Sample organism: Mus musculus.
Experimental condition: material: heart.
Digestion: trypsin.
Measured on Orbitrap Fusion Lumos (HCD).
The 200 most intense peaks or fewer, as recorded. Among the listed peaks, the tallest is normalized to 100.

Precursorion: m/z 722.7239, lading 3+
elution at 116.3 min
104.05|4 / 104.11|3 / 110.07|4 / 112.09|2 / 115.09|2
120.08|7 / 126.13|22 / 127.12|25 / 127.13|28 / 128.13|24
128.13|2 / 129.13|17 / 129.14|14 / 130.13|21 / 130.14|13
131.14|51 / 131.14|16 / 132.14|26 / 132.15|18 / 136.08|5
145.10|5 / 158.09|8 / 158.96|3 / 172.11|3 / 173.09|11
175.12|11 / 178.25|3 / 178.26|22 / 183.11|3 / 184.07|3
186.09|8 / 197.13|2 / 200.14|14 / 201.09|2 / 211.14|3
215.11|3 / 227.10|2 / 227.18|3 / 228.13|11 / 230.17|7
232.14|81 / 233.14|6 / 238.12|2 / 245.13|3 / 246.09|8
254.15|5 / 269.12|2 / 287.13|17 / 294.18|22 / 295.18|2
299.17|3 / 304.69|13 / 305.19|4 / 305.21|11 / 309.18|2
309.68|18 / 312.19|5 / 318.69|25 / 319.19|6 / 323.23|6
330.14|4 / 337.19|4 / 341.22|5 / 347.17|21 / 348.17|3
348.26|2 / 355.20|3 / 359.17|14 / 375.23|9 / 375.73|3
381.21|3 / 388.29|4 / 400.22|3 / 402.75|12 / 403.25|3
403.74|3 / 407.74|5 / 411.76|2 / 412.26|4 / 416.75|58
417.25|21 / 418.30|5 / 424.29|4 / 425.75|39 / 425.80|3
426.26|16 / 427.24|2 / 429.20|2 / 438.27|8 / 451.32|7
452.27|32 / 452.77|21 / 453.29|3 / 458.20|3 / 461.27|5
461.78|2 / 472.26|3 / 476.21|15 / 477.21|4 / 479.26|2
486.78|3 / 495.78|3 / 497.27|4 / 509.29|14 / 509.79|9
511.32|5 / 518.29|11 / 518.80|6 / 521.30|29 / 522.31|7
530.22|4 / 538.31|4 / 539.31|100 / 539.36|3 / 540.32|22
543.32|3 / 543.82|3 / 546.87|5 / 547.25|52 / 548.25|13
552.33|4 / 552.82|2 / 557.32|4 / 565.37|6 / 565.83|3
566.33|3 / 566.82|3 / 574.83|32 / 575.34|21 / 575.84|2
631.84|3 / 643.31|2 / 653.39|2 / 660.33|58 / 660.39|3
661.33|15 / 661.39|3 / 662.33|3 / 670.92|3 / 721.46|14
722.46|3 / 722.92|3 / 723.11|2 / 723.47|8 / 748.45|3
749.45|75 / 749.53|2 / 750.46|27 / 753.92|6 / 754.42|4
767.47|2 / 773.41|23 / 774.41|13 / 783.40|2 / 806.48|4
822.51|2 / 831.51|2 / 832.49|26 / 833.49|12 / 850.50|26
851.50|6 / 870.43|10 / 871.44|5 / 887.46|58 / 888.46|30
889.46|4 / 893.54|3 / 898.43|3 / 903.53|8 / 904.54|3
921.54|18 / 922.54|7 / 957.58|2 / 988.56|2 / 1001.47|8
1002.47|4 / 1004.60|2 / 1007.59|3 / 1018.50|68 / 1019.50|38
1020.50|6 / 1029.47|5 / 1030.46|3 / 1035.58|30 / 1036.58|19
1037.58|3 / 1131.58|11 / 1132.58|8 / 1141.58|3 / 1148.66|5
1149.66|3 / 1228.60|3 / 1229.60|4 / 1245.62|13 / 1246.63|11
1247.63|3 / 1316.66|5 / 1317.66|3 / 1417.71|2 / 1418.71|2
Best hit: [+304.2071]-FSPLTANLMNLLAEN[+0.9840]GR
ID confidence: confident, 99%
PTMs: a TMTpro tag on the N-terminus and deamidation on N15 | Molecular formula: C89[13C]7H157N23[15N]2O29S | Matched intensity: 70% | Bonds covered: 14 of 16 | Precursor neutral mass: 2165.150 Da
Peak assignments: 539.31 b2, 232.14 y2, 749.45 b4, 1018.50 y9, 660.33 y6, 887.46 y8, 547.25 y5, 131.14 reporter, 1019.50 y9 isotope, 888.46 y8 isotope, 1035.58 b7, 521.30 b2-H2O, 127.13 reporter, 750.46 b4 isotope, 850.50 b5, 832.49 b5-H2O, 132.14 reporter, 127.12 reporter, 128.13 reporter, 773.41 y7, 294.18 internal PLT-H2O, 126.13 reporter, 540.32 b2 isotope, 347.17 y3, 130.13 reporter, 1036.58 b7 isotope, 921.54 b6, 132.15 reporter, 129.13 reporter, 287.13 internal TAN, 131.14 reporter, 661.33 y6 isotope, 476.21 y4, 721.46 a4, 359.17 internal NLM, 200.14 internal NL-CO, 129.14 reporter, 130.14 reporter, 1245.62 y11, 548.25 y5 isotope, 774.41 y7 isotope, 833.49 b5-H2O isotope, 1131.58 y10, 228.13 internal NL, 1246.63 y11 isotope, 175.12 y1, 173.09 internal TA, 305.21 whole tag, 870.43 y8-NH3, 246.09 internal MN, 158.09 y1-NH3, 1001.47 y9-NH3, 186.09 internal AN, 1132.58 y10 isotope, 903.53 b6-H2O, 120.08 imm. F, 522.31 b2-H2O isotope, 922.54 b6 isotope, 233.14 y2 isotope, 1020.50 y9 2nd isotope, 851.50 b5 isotope, 511.32 a2, 145.10 internal TA-CO, 1316.66 y12, 1148.66 b8, 871.44 y8-NH3 isotope, 312.19 internal PLT, 341.22 internal NLL, 424.29 a1, 889.46 y8 2nd isotope, 497.27 internal PLTAN, 1002.47 y9-NH3 isotope, 530.22 y5-NH3, 104.05 imm. M, 412.26 internal NLLA, 330.14 y3-NH3, 477.21 y4 isotope, 299.17 internal ANL, 215.11 y2-NH3, 211.14 internal PL, 348.17 y3 isotope, 1007.59 a7, 472.26 internal LMNL, 400.22 internal LTAN, 1149.66 b8 isotope, 893.54 a6, 1037.58 b7 2nd isotope, 722.46 a4 isotope, 227.18 internal LL, 1317.66 y12 isotope, 245.13 internal LM, 662.33 y6 2nd isotope, 1247.63 y11 2nd isotope, 904.54 b6-H2O isotope, 458.20 y4-H2O, 1228.60 y11-NH3, 201.09 internal AE, 112.09 imm. R-NH3, 429.20 internal LAEN[+0.9840], 295.18 internal PLT-H2O isotope, 269.12 internal TAN-H2O, 1418.71 y13 isotope, 822.51 a5, 643.31 y6-NH3, 128.13 reporter, 1417.71 y13